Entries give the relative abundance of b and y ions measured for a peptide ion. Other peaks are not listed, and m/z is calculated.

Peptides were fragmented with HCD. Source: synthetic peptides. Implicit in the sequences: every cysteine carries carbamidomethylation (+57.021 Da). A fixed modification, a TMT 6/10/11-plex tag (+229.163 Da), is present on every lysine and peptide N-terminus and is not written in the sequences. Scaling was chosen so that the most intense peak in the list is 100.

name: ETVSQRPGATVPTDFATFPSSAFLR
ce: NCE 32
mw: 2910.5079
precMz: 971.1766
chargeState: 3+
masses: [175.119, 465.764, 628.843, 678.378, 777.425, 834.941, 908.476, 924.494, 943.994, 994.518, 1025.542, 1068.052, 1096.579, 1243.647, 1277.158, 1556.774]
heights: [20, 20, 10, 20, 30, 100, 10, 10, 20, 20, 10, 20, 10, 40, 10, 20]
ann: ["y1", "b6++", "b10++", "b11++", "y7", "b14++", "b15++", "y8", "b16++", "b17++", "y9", "b18++", "y10", "y11", "y24++", "y14"]

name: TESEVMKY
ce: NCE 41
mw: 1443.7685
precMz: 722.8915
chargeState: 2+
masses: [182.081, 331.218, 460.260, 539.339, 547.292, 632.355, 670.380, 676.335, 769.448, 775.404, 898.491, 906.444, 985.523, 1114.565]
heights: [7, 19, 33, 29, 24, 5, 30, 100, 9, 47, 7, 21, 9, 5]
ann: ["y1", "b1", "b2", "y2", "b3", "b7++", "y3", "b4", "y4", "b5", "y5", "b6", "y6", "y7"]

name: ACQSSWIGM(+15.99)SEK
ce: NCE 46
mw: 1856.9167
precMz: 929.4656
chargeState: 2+
masses: [301.207, 376.276, 461.238, 505.318, 589.297, 592.350, 676.329, 763.361, 949.440, 1062.524, 1119.545]
heights: [100, 87, 81, 50, 66, 31, 68, 77, 27, 5, 8]
ann: ["b1", "y1", "b2", "y2", "b3", "y3", "b4", "b5", "b6", "b7", "b8"]

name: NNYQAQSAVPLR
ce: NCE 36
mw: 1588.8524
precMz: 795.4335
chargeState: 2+
masses: [175.119, 344.213, 385.256, 458.256, 484.324, 555.361, 621.319, 642.393, 749.378, 820.415, 841.489, 948.474, 969.548, 1106.543, 1132.611, 1205.611]
heights: [100, 38, 81, 52, 31, 16, 49, 14, 58, 29, 28, 19, 19, 45, 16, 34]
ann: ["y1", "b1", "y3", "b2", "y4", "y5", "b3", "y6", "b4", "b5", "y8", "b6", "y9", "b8", "y10", "b9"]

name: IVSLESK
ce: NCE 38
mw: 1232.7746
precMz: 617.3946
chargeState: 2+
masses: [343.254, 376.276, 442.323, 463.308, 529.355, 592.350, 642.439, 705.434, 771.481, 792.466, 858.513, 891.535]
heights: [100, 27, 61, 52, 39, 39, 22, 24, 39, 77, 14, 98]
ann: ["b1", "y1", "b2", "y2", "b3", "y3", "b4", "y4", "b5", "y5", "b6", "y6"]

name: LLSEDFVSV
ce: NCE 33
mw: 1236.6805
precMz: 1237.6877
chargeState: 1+
masses: [343.254, 456.338, 543.370, 672.413, 787.440, 934.508, 1033.577, 1120.609]
heights: [40, 34, 18, 19, 100, 54, 32, 10]
ann: ["b1", "b2", "b3", "b4", "b5", "b6", "b7", "b8"]

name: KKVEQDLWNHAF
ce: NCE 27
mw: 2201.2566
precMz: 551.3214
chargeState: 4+
masses: [166.086, 237.123, 374.182, 391.604, 434.290, 472.632, 572.354, 610.368, 656.054, 708.445, 764.987, 787.389, 858.027, 915.048]
heights: [6, 8, 3, 3, 2, 19, 16, 100, 11, 2, 5, 1, 3, 6]
ann: ["y1", "y2", "y3", "b4+++", "b5+++", "b6+++", "b8+++", "b9+++", "b10+++", "b6++", "b7++", "y6", "b8++", "b9++"]

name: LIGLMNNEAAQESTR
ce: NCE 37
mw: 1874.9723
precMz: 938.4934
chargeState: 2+
masses: [175.119, 276.167, 343.254, 363.199, 456.338, 492.241, 513.360, 620.300, 626.444, 691.337, 757.484, 762.374, 871.527, 891.417, 985.570, 1005.460, 1114.613, 1119.503, 1185.650, 1250.543, 1256.687, 1363.627, 1384.746, 1420.649, 1513.788, 1533.733]
heights: [23, 5, 100, 22, 38, 6, 38, 5, 31, 8, 16, 24, 10, 6, 7, 8, 11, 13, 8, 16, 6, 6, 2, 30, 2, 20]
ann: ["y1", "y2", "b1", "y3", "b2", "y4", "b3", "y5", "b4", "y6", "b5", "y7", "b6", "y8", "b7", "y9", "b8", "y10", "b9", "y11", "b10", "y12", "b11", "y13", "b12", "y14"]

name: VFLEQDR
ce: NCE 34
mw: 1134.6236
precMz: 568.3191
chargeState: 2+
masses: [175.119, 290.146, 329.239, 418.204, 476.307, 547.247, 589.391, 660.331, 718.434, 807.400, 846.492, 961.519]
heights: [100, 4, 40, 26, 31, 5, 37, 9, 41, 39, 11, 41]
ann: ["y1", "y2", "b1", "y3", "b2", "y4", "b3", "y5", "b4", "y6", "b5", "b6"]

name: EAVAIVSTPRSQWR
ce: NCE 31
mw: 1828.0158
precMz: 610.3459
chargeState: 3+
masses: [175.119, 359.213, 361.198, 415.225, 430.250, 465.749, 489.257, 509.265, 529.318, 558.799, 576.289, 600.355, 615.341, 627.374, 650.860, 670.890, 700.394, 713.440, 734.920, 735.912, 827.959, 829.443, 1017.522, 1116.591]
heights: [47, 20, 4, 14, 12, 4, 1, 3, 20, 4, 11, 100, 4, 8, 13, 3, 14, 88, 25, 40, 42, 8, 4, 2]
ann: ["y1", "b1", "y2", "y6++", "b2", "y7++", "y3", "y8++", "b3", "y9++", "y4", "b4", "y10++", "b10++", "y11++", "b11++", "y12++", "b5", "b12++", "y13++", "b13++", "y6", "y8", "y9"]

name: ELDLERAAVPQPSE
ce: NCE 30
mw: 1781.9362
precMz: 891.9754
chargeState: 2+
masses: [235.092, 332.145, 359.213, 460.204, 472.297, 528.798, 557.257, 564.317, 587.324, 613.851, 656.325, 662.377, 700.408, 726.406, 774.933, 818.449, 829.450, 954.500, 985.552, 1056.589, 1083.543, 1127.626, 1196.627, 1226.694, 1311.654, 1424.738, 1451.806]
heights: [9, 100, 18, 3, 8, 3, 59, 8, 42, 30, 8, 11, 4, 78, 7, 16, 7, 6, 2, 1, 2, 7, 16, 38, 3, 4, 8]
ann: ["y2", "y3", "b1", "y4", "b2", "b7++", "y5", "b8++", "b3", "b9++", "y6", "b10++", "b4", "b11++", "b12++", "b13++", "b5", "y9", "b6", "b7", "y10", "b8", "y11", "b9", "y12", "y13", "b11"]

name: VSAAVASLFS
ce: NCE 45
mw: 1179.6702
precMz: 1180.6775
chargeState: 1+
masses: [253.118, 329.239, 416.271, 487.308, 558.345, 657.413, 728.450, 815.482]
heights: [2, 64, 99, 100, 76, 20, 7, 1]
ann: ["y2", "b1", "b2", "b3", "b4", "b5", "b6", "b7"]